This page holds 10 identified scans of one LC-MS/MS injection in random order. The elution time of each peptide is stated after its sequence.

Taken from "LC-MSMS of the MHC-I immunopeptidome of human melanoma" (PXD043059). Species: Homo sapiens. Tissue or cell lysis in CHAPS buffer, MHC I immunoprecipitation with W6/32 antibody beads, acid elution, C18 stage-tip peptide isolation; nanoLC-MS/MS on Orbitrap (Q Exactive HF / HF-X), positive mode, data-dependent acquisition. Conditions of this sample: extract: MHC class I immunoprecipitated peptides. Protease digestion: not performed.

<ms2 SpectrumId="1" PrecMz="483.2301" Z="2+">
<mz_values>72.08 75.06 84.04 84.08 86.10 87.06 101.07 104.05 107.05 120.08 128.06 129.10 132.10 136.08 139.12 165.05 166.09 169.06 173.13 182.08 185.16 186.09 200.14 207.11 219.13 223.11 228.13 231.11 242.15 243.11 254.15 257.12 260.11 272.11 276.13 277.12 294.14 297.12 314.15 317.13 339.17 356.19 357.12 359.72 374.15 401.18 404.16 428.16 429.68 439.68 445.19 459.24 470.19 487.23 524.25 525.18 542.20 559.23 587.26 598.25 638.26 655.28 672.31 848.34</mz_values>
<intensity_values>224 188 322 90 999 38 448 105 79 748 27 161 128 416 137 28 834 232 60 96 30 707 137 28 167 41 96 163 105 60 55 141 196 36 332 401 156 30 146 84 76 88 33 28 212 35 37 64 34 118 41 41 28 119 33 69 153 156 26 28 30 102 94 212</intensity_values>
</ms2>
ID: GQMQNIQF
ID confidence: confident, 99%
Competing matches: none found
Marked peaks: 166.09 is y1, 294.14 is y2, 186.09 is b2, 317.13 is b3, 445.19 is b4, 559.23 is b5, 672.31 is b6, 276.13 is y2-H2O, 277.12 is y2-NH3, 169.06 is b2-NH3, 428.16 is b4-NH3, 542.20 is b5-NH3, 655.28 is b6-NH3, 200.14 is int(NI-CO), 228.13 is int(NI), 242.15 is int(IQ), 243.11 is int(QN), 260.11 is int(QM), 356.19 is int(QNI), 374.15 is int(MQN), 487.23 is int(MQNI), 84.04 is immonium Q-NH3, 86.10 is immonium L/I, 87.06 is immonium N, 101.07 is immonium Q, 104.05 is immonium M, 120.08 is immonium F
tR = 73.7 min

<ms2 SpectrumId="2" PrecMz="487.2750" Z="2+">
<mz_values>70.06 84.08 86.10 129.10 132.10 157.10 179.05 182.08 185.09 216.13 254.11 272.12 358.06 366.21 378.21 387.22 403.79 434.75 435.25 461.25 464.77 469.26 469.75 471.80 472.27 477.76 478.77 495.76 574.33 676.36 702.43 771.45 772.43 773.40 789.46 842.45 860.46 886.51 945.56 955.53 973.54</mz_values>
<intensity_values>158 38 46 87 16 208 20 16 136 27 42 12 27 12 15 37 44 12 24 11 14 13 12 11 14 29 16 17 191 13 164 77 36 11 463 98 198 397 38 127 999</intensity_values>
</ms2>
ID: SPSKTRGQI
ID confidence: confident, 99%
Competing matches: none found
Marked peaks: 132.10 is y1, 574.33 is y5, 702.43 is y6, 789.46 is y7, 886.51 is y8, 185.09 is b2, 272.12 is b3, 842.45 is b8, 771.45 is y7-H2O, 772.43 is y7-NH3, 434.75 is y8-H2O^2, 435.25 is y8-NH3^2, 254.11 is b3-H2O, 157.10 is a2, 973.54 is parent, 216.13 is int(SK), 70.06 is immonium P, 84.08 is immonium K-NH3, 86.10 is immonium L/I
tR = 17.9 min

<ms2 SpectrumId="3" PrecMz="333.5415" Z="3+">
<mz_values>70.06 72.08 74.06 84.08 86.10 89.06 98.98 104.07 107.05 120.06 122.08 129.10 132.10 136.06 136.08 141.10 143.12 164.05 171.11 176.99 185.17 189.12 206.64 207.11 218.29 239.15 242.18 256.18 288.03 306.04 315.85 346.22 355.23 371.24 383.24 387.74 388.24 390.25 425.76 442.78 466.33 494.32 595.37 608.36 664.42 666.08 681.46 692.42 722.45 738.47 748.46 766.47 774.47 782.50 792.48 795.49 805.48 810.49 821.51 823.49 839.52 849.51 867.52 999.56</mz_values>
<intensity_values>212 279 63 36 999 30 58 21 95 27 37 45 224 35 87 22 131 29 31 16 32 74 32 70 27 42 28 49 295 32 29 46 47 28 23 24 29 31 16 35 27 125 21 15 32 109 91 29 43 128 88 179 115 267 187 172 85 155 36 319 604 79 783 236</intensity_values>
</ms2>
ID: RVRVPTTGI
ID confidence: confident, 99%
Competing matches: none found
Marked peaks: 132.10 is y1, 189.12 is y2, 256.18 is b2, 206.64 is b3^2, 355.23 is b6^2, 810.49 is b7, 867.52 is b8, 171.11 is y2-H2O, 494.32 is b4-NH3, 692.42 is b6-NH3, 346.22 is b6-H2O^2, 792.48 is b7-H2O, 849.51 is b8-H2O, 782.50 is a7, 839.52 is a8, 70.06 is immonium P, 72.08 is immonium V, 74.06 is immonium T, 86.10 is immonium L/I
tR = 49.3 min

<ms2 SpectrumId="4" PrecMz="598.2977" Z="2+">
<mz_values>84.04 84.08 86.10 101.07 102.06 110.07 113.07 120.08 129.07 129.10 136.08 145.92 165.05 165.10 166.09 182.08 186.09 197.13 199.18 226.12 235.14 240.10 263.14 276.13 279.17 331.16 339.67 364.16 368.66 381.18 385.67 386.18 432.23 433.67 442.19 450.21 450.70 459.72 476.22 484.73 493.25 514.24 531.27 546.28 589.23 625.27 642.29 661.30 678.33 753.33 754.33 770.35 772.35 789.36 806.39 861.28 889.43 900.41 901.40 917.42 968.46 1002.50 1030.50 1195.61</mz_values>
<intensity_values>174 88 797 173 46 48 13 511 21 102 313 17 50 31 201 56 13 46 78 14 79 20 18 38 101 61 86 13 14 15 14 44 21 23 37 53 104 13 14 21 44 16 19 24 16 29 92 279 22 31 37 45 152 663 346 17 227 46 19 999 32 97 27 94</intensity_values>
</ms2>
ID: FQRNDQQIF
ID confidence: confident, 99%
Competing matches: none found
Marked peaks: 166.09 is y1, 279.17 is y2, 276.13 is b2, 432.23 is b3, 546.28 is b4, 661.30 is b5, 331.16 is b5^2, 789.36 is b6, 917.42 is b7, 1030.50 is b8, 386.18 is b6-H2O^2, 450.21 is b7-H2O^2, 450.70 is b7-NH3^2, 889.43 is a7, 514.24 is int(QRND), 84.04 is immonium Q-NH3, 86.10 is immonium L/I, 101.07 is immonium Q, 120.08 is immonium F
tR = 60.4 min

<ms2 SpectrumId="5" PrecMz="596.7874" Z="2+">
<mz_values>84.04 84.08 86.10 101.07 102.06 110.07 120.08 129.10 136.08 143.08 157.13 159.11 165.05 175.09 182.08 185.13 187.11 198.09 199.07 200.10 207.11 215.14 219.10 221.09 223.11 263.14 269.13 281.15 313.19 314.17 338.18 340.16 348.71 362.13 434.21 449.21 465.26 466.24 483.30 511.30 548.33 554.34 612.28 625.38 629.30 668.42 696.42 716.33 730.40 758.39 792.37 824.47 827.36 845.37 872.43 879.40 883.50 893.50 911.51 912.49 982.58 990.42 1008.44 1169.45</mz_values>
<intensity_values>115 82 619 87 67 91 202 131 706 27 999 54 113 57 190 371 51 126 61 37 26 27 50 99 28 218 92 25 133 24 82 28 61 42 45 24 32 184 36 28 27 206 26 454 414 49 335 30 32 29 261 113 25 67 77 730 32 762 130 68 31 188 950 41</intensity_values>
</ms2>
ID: AIESYYQRY
ID confidence: confident, 99%
Competing matches: none found
Marked peaks: 182.08 is y1, 338.18 is y2, 466.24 is y3, 629.30 is y4, 792.37 is y5, 879.40 is y6, 1008.44 is y7, 185.13 is b2, 314.17 is b3, 449.21 is y3-NH3, 612.28 is y4-NH3, 990.42 is y7-H2O, 157.13 is a2, 84.04 is immonium E-H2O, 86.10 is immonium L/I, 101.07 is immonium Q, 102.06 is immonium E, 136.08 is immonium Y
tR = 56.3 min

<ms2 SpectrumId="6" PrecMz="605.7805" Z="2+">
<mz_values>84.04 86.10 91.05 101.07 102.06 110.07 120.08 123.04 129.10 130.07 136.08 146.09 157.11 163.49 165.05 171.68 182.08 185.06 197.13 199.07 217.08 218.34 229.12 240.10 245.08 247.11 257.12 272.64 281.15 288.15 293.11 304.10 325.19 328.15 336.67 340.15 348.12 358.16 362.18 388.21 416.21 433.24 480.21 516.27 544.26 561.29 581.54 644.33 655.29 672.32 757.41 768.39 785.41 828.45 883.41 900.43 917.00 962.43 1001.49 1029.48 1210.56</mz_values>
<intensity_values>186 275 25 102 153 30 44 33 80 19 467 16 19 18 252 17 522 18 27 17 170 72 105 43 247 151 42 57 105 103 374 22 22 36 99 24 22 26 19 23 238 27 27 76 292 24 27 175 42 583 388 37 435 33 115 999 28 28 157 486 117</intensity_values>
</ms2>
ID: RMQQQLDEY
ID confidence: confident, 99%
Competing matches: none found
Marked peaks: 182.08 is y1, 288.15 is b2, 416.21 is b3, 544.26 is b4, 272.64 is b4^2, 672.32 is b5, 336.67 is b5^2, 785.41 is b6, 900.43 is b7, 1029.48 is b8, 293.11 is y2-H2O, 655.29 is b5-NH3, 328.15 is b5-NH3^2, 768.39 is b6-NH3, 883.41 is b7-NH3, 388.21 is a3, 516.27 is a4, 644.33 is a5, 757.41 is a6, 1001.49 is a8, 1210.56 is parent, 217.08 is int(DE-CO), 229.12 is int(LD), 245.08 is int(DE), 257.12 is int(QQ), 340.15 is int(LDE-H2O), 358.16 is int(LDE), 84.04 is immonium E-H2O, 86.10 is immonium L/I, 101.07 is immonium Q, 102.06 is immonium E, 136.08 is immonium Y
tR = 47.0 min

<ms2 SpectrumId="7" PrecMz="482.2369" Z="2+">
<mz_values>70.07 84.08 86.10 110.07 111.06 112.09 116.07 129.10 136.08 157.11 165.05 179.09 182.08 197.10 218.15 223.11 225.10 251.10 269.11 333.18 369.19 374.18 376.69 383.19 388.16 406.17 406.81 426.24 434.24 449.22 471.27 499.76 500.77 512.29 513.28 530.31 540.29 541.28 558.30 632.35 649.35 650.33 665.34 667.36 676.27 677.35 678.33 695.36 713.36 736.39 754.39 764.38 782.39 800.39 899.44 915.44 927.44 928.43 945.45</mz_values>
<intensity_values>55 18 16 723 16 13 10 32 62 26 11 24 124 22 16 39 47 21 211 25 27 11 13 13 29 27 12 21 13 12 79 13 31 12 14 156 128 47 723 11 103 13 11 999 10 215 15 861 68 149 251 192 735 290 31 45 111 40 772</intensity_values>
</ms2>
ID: RLSGGSHSY
ID confidence: confident, 99%
Competing matches: none found
Marked peaks: 182.08 is y1, 269.11 is y2, 406.17 is y3, 471.27 is b5, 558.30 is b6, 695.36 is b7, 782.39 is b8, 251.10 is y2-H2O, 388.16 is y3-H2O, 676.27 is y7-H2O, 540.29 is b6-H2O, 677.35 is b7-H2O, 678.33 is b7-NH3, 764.38 is b8-H2O, 530.31 is a6, 667.36 is a7, 754.39 is a8, 197.10 is int(SH-CO), 225.10 is int(SH), 86.10 is immonium L/I, 110.07 is immonium H, 112.09 is immonium R-NH3, 136.08 is immonium Y
tR = 21.2 min

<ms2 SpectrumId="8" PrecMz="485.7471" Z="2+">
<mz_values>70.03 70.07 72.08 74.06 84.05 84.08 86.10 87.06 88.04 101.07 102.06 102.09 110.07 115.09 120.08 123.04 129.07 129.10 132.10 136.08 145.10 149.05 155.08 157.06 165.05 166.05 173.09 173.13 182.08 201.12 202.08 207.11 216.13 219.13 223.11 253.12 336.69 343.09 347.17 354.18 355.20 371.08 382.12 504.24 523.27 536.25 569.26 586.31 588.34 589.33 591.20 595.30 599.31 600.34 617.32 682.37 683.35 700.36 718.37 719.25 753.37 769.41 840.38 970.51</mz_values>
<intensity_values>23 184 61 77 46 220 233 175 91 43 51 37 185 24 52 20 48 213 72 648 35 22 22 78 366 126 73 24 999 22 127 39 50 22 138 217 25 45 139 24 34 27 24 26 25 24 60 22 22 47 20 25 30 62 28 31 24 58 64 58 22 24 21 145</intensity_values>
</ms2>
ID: NSSKSITAY
ID confidence: confident, 99%
Competing matches: none found
Marked peaks: 182.08 is y1, 253.12 is y2, 682.37 is y6, 769.41 is y7, 202.08 is b2, 504.24 is b5, 617.32 is b6, 718.37 is b7, 599.31 is b6-H2O, 700.36 is b7-H2O, 87.06 is a1, 589.33 is a6, 145.10 is int(TA-CO), 155.08 is int(TA-H2O), 173.09 is int(TA), 173.13 is int(SI-CO), 201.12 is int(SI), 216.13 is int(SK), 74.06 is immonium T, 84.08 is immonium K-NH3, 86.10 is immonium L/I, 136.08 is immonium Y
tR = 38.2 min

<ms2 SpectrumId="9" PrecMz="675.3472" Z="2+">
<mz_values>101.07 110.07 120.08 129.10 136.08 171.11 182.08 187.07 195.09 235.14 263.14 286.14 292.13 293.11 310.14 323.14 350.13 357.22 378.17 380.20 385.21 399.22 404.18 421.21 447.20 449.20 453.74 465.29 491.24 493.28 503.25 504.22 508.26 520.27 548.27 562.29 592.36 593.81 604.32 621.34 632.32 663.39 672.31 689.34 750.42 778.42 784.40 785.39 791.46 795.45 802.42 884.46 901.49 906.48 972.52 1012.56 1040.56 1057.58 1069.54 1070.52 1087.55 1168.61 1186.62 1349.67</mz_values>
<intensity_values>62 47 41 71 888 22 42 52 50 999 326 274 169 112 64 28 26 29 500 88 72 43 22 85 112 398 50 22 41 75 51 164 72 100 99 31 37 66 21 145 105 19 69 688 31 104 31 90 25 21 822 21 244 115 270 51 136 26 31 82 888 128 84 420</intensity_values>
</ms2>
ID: YVDAVLGKGHQY
ID confidence: confident, 99%
Competing matches: none found
Marked peaks: 182.08 is y1, 310.14 is y2, 447.20 is y3, 504.22 is y4, 632.32 is y5, 689.34 is y6, 802.42 is y7, 901.49 is y8, 972.52 is y9, 1087.55 is y10, 1186.62 is y11, 593.81 is y11^2, 263.14 is b2, 378.17 is b3, 449.20 is b4, 548.27 is b5, 1040.56 is b10, 1168.61 is b11, 292.13 is y2-H2O, 293.11 is y2-NH3, 672.31 is y6-NH3, 785.39 is y7-NH3, 884.46 is y8-NH3, 1069.54 is y10-H2O, 1070.52 is y10-NH3, 235.14 is a2, 421.21 is a4, 520.27 is a5, 1012.56 is a10, 1349.67 is parent, 171.11 is int(AV), 187.07 is int(DA), 195.09 is int(GH), 286.14 is int(VDA), 323.14 is int(GHQ), 380.20 is int(GKGH), 385.21 is int(VDAV), 399.22 is int(DAVL), 101.07 is immonium Q, 110.07 is immonium H, 136.08 is immonium Y
tR = 52.9 min

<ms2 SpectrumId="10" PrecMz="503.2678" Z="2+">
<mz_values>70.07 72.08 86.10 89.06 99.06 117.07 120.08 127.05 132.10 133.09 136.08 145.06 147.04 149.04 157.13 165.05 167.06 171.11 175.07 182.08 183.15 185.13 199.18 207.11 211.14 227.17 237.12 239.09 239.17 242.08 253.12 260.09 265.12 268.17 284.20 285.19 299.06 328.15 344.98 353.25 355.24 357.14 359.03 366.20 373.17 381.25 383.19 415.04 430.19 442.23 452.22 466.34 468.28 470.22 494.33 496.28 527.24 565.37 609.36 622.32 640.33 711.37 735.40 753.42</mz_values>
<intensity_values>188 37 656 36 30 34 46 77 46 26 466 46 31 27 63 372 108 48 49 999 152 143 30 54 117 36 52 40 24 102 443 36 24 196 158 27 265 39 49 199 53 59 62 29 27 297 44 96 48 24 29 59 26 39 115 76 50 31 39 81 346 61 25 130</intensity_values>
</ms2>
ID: GSDPLGLIAY
ID confidence: confident, 99%
Competing matches: none found
Marked peaks: 182.08 is y1, 253.12 is y2, 366.20 is y3, 145.06 is b2, 260.09 is b3, 357.14 is b4, 470.22 is b5, 527.24 is b6, 640.33 is b7, 753.42 is b8, 127.05 is b2-H2O, 242.08 is b3-H2O, 452.22 is b5-H2O, 622.32 is b7-H2O, 735.40 is b8-H2O, 117.07 is a2, 442.23 is a5, 157.13 is int(IA-CO), 171.11 is int(LG), 183.15 is int(PL-CO), 185.13 is int(IA), 199.18 is int(LI-CO), 211.14 is int(PL), 227.17 is int(LI), 268.17 is int(PLG), 284.20 is int(LGL), 355.24 is int(GLIA), 381.25 is int(PLGL), 383.19 is int(DPLG), 494.33 is int(PLGLI), 565.37 is int(PLGLIA), 70.07 is immonium P, 86.10 is immonium L/I, 136.08 is immonium Y
tR = 98.8 min